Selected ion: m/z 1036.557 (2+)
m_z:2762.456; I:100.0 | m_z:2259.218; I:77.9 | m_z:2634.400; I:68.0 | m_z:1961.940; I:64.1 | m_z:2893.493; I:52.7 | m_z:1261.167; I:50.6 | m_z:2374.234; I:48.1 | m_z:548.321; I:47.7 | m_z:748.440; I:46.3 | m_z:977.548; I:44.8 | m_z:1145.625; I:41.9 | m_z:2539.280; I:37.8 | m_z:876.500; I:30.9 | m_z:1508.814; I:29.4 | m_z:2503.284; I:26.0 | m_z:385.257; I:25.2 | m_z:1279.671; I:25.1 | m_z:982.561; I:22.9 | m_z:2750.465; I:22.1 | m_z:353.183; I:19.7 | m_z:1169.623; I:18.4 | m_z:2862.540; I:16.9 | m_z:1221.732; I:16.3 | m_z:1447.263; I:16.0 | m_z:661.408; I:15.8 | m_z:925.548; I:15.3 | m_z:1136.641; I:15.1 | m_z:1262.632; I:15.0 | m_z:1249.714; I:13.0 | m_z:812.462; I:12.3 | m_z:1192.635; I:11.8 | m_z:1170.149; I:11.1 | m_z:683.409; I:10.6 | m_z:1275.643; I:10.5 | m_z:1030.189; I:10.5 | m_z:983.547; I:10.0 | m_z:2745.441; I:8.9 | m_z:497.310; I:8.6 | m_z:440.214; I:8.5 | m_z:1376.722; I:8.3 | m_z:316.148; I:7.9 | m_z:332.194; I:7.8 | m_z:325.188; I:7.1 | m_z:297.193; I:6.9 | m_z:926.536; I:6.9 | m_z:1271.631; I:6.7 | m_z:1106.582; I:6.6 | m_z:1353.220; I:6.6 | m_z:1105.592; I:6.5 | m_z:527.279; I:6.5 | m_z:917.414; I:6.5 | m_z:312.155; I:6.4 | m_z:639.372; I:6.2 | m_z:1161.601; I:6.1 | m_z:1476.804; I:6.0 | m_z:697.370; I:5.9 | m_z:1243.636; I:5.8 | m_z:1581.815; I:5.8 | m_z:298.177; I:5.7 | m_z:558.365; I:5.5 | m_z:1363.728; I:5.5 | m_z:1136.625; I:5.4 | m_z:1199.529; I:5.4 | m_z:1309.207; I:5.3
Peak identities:
497.310	b5
683.409	b7
812.462	b8
925.548	b9
982.561	b10
1136.625	b12
1249.714	b13
1508.814	b16
1363.728	b14-NH3
Rank 1: TGKPLSVELGPGIMGAIFDGI (prob. 90%)
Modifications: none; Formula: C94H154N22O28S; Bond coverage: 8 of 20; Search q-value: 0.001; Protein's organism: Mus musculus; Observed mass: 2071.099 Da

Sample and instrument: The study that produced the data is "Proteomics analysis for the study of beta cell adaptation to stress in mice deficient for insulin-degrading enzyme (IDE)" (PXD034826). The sample was prepared from Mus musculus. Conditions of this sample: strain: NOD; material: pancreatic islets. Protease: trypsin. Instrument of acquisition: timsTOF. Processing: isotope clusters collapsed and converted to charge 1; other peaks left as measured.